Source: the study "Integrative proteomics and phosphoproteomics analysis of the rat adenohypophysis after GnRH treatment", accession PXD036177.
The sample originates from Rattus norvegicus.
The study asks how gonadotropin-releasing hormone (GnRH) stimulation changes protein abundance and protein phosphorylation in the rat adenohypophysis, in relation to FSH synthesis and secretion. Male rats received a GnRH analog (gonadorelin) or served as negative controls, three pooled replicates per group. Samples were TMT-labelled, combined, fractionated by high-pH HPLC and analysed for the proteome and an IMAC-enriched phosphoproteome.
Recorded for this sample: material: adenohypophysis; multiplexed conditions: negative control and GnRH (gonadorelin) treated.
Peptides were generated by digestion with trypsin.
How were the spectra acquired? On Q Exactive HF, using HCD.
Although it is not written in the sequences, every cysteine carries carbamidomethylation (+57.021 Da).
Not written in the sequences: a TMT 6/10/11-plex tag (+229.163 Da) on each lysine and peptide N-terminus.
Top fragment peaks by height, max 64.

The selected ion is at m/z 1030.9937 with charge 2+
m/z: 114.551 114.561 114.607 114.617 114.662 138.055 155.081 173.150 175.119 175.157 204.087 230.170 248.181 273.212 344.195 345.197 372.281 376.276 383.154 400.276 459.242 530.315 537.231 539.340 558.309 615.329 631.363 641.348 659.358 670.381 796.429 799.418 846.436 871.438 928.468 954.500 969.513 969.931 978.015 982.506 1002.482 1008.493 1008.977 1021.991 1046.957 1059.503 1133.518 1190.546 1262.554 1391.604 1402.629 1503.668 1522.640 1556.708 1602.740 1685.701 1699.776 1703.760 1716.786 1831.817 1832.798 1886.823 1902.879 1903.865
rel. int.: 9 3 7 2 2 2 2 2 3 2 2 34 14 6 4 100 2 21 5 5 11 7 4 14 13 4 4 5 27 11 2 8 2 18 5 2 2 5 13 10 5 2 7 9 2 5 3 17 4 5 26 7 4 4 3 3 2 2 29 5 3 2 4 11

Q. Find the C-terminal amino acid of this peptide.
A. K (lysine).

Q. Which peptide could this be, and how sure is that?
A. {"N(deam)NVTPDMMEEMYK": "99%"}

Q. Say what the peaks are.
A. 230.170 tag ion; 345.197 b1+; 376.276 y1+; 459.242 b2+; 530.315 a3+; 539.340 y2+; 558.309 b3+; 631.363 a4+; 641.348 b4-H2O+; 659.358 b4+; 670.381 y3+; 799.418 y4+; 871.438 b6+; 928.468 y5+; 1002.482 b7+; 1021.991 precursor-H2O++; 1059.503 y6+; 1133.518 b8+; 1190.546 y7+; 1262.554 b9+; 1391.604 b10+; 1402.629 y9+; 1503.668 y10+; 1522.640 b11+; 1602.740 y11+; 1685.701 b12+; 1699.776 y12-NH3+; 1716.786 y12+

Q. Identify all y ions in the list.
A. y1, y2, y3, y4, y5, y6, y7, y9, y10, y11 and y12.

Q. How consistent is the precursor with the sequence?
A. Calculated m/z: 1030.9908; error: +2.8 ppm.

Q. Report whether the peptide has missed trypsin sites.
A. It has none.

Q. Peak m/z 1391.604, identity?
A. You are looking at b10+ at m/z 1391.604, which corresponds to the first 10 residues (NNVTPDMMEE), charge 1+.